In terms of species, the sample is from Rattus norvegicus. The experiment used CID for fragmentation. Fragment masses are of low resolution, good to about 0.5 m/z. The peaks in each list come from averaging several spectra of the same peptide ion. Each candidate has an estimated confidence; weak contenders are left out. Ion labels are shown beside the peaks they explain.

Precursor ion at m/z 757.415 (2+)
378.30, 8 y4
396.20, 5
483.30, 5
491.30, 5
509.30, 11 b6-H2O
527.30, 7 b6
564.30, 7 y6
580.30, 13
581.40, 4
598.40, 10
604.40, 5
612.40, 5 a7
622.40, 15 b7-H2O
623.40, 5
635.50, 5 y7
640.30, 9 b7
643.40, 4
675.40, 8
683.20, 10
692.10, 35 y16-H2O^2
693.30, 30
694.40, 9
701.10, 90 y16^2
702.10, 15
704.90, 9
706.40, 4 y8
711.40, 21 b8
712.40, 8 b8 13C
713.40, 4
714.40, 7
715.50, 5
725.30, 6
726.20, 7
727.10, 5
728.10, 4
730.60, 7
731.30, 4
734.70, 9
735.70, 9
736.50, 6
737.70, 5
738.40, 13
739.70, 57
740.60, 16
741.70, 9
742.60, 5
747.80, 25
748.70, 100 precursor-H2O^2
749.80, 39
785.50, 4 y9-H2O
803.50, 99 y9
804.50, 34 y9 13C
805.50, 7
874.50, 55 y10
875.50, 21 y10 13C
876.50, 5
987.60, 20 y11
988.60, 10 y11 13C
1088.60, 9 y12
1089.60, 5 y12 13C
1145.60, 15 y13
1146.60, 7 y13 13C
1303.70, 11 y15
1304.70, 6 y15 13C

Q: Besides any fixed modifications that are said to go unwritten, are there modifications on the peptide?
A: No, there is none to report.

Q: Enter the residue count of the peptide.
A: Residues: 17.

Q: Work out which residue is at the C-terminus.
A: K, that is, lysine.

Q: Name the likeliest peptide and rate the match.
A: IPGTGTLAPAASVSGSK
Match confidence: confident, 99%

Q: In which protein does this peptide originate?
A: Reticulon-2 (Rtn2, Q6WN19), residues 449 to 465.

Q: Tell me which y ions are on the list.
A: y4, y6, y7, y8, y9, y10, y11, y12, y13, y15 and y16.

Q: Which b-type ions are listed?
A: b6, b7 and b8.